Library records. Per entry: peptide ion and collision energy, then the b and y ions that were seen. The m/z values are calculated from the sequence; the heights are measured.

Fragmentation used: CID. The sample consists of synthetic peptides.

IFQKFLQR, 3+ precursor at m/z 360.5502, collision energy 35
add_peak(175.1190, 2) y1;
add_peak(261.1598, 21) b2;
add_peak(282.1686, 3) y4²⁺;
add_peak(303.1775, 5) y2;
add_peak(332.6945, 1) b5²⁺;
add_peak(346.2161, 7) y5²⁺;
add_peak(389.2183, 2) b3;
add_peak(410.2454, 62) y6²⁺;
add_peak(416.2616, 4) y3;
add_peak(483.7796, 100) y7²⁺;
add_peak(563.3300, 4) y4;
add_peak(691.4250, 1) y5

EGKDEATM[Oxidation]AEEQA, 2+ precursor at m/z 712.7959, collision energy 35
add_peak(218.1135, 3) y2;
add_peak(315.6401, 2) b6²⁺;
add_peak(347.1561, 6) y3;
add_peak(430.1932, 4) b4;
add_peak(475.2002, 2) b9²⁺;
add_peak(476.1987, 5) y4;
add_peak(547.2358, 14) y5;
add_peak(559.2358, 8) b5;
add_peak(604.2428, 2) b11²⁺;
add_peak(619.7639, 4) y11²⁺;
add_peak(630.2729, 19) b6;
add_peak(648.2747, 9) y12²⁺;
add_peak(668.2721, 32) b12²⁺;
add_peak(694.2712, 100) y6;
add_peak(731.3206, 12) b7;
add_peak(795.3189, 10) y7;
add_peak(866.3560, 15) y8;
add_peak(878.3560, 12) b8;
add_peak(949.3931, 15) b9;
add_peak(995.3986, 2) y9;
add_peak(1078.4358, 20) b10;
add_peak(1110.4255, 2) y10;
add_peak(1207.4783, 15) b11

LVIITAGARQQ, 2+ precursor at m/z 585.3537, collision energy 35
add_peak(213.1598, 11) b2;
add_peak(275.1350, 11) y2;
add_peak(315.6695, 2) y6²⁺;
add_peak(326.2438, 32) b3;
add_peak(422.7354, 4) y8²⁺;
add_peak(431.2361, 31) y3;
add_peak(439.3279, 35) b4;
add_peak(448.2898, 2) b9²⁺;
add_peak(479.2774, 24) y9²⁺;
add_peak(502.2732, 25) y4;
add_peak(512.3191, 38) b10²⁺;
add_peak(528.8116, 16) y10²⁺;
add_peak(540.3755, 25) b5;
add_peak(559.2947, 100) y5;
add_peak(611.4127, 33) b6;
add_peak(630.3318, 39) y6;
add_peak(668.4341, 16) b7;
add_peak(731.3795, 65) y7;
add_peak(739.4713, 27) b8;
add_peak(844.4636, 26) y8;
add_peak(895.5724, 47) b9;
add_peak(957.5476, 18) y9;
add_peak(1023.6309, 40) b10

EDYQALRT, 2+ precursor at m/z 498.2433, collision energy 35
add_peak(245.0768, 4) b2;
add_peak(276.1666, 100) y2;
add_peak(294.6768, 4) y5²⁺;
add_peak(376.2085, 12) y6²⁺;
add_peak(389.2507, 54) y3;
add_peak(408.1401, 8) b3;
add_peak(433.7220, 8) y7²⁺;
add_peak(438.7141, 77) b7²⁺;
add_peak(460.2878, 77) y4;
add_peak(536.1987, 4) b4;
add_peak(588.3464, 15) y5;
add_peak(607.2358, 8) b5;
add_peak(720.3199, 12) b6;
add_peak(751.4097, 8) y6;
add_peak(876.4210, 12) b7

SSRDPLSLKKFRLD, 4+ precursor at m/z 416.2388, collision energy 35
add_peak(223.6033, 7) b4²⁺;
add_peak(272.1297, 4) b5²⁺;
add_peak(328.6718, 6) b6²⁺;
add_peak(331.1725, 1) b3;
add_peak(336.2063, 3) y8³⁺;
add_peak(339.7003, 2) y5²⁺;
add_peak(403.2299, 2) y3;
add_peak(403.7478, 1) y6²⁺;
add_peak(406.2519, 43) y10³⁺;
add_peak(428.7298, 2) b8²⁺;
add_peak(446.1994, 20) b4;
add_peak(460.2898, 2) y7²⁺;
add_peak(492.7773, 4) b9²⁺;
add_peak(496.6279, 2) y12³⁺;
add_peak(503.8058, 100) y8²⁺;
add_peak(510.3035, 1) b13³⁺;
add_peak(525.6386, 6) y13³⁺;
add_peak(543.2521, 5) b5;
add_peak(550.2984, 2) y4;
add_peak(560.3478, 3) y9²⁺;
add_peak(608.8743, 17) y10²⁺;
add_peak(678.3933, 2) y5

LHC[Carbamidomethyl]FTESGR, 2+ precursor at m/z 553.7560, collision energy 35
add_peak(175.1190, 3) y1;
add_peak(251.1503, 46) b2;
add_peak(319.1725, 8) y3;
add_peak(411.1809, 16) b3;
add_peak(428.6845, 1) y7²⁺;
add_peak(438.1895, 9) b7²⁺;
add_peak(448.2150, 5) y4;
add_peak(497.2140, 50) y8²⁺;
add_peak(549.2627, 3) y5;
add_peak(659.2970, 2) b5;
add_peak(696.3311, 24) y6;
add_peak(788.3396, 4) b6;
add_peak(856.3618, 100) y7;
add_peak(875.3716, 1) b7;
add_peak(932.3931, 1) b8

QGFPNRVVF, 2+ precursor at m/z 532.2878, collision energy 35
add_peak(166.0863, 15) y1;
add_peak(186.0873, 3) b2;
add_peak(265.1547, 14) y2;
add_peak(317.6872, 2) y5²⁺;
add_peak(333.1557, 37) b3;
add_peak(350.6799, 1) b6²⁺;
add_peak(366.2136, 23) y6²⁺;
add_peak(400.2141, 13) b7²⁺;
add_peak(439.7478, 13) y7²⁺;
add_peak(449.7483, 100) b8²⁺;
add_peak(468.2585, 2) y8²⁺;
add_peak(520.3242, 2) y4;
add_peak(634.3671, 5) y5;
add_peak(700.3525, 3) b6;
add_peak(731.4199, 78) y6;
add_peak(799.4210, 22) b7;
add_peak(878.4883, 6) y7;
add_peak(898.4894, 18) b8;
add_peak(935.5098, 1) y8

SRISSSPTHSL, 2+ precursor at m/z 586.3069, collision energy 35
add_peak(219.1339, 2) y2;
add_peak(244.1404, 2) b2;
add_peak(356.1928, 8) y3;
add_peak(357.2245, 2) b3;
add_peak(444.2565, 1) b4;
add_peak(457.2405, 1) y4;
add_peak(477.2436, 47) b9²⁺;
add_peak(520.7596, 100) b10²⁺;
add_peak(531.2885, 3) b5;
add_peak(554.2933, 14) y5;
add_peak(618.3206, 12) b6;
add_peak(641.3253, 2) y6;
add_peak(728.3574, 2) y7;
add_peak(815.3893, 2) y8;
add_peak(816.4210, 36) b8;
add_peak(928.4734, 3) y9;
add_peak(953.4799, 6) b9

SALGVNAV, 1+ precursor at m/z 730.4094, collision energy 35
add_peak(272.1605, 1) b3;
add_peak(303.1663, 2) y3;
add_peak(329.1819, 3) b4;
add_peak(402.2347, 3) y4;
add_peak(428.2504, 30) b5;
add_peak(459.2562, 9) y5;
add_peak(542.2933, 19) b6;
add_peak(572.3402, 45) y6;
add_peak(613.3304, 100) b7

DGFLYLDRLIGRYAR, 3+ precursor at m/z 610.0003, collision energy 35
add_peak(320.1241, 21) b3;
add_peak(424.7587, 14) y7²⁺;
add_peak(502.8092, 100) y8²⁺;
add_peak(698.3964, 21) y11²⁺;
add_peak(710.3908, 7) b12²⁺;
add_peak(754.9384, 21) y12²⁺;
add_peak(824.3825, 7) b7;
add_peak(827.4410, 14) b14²⁺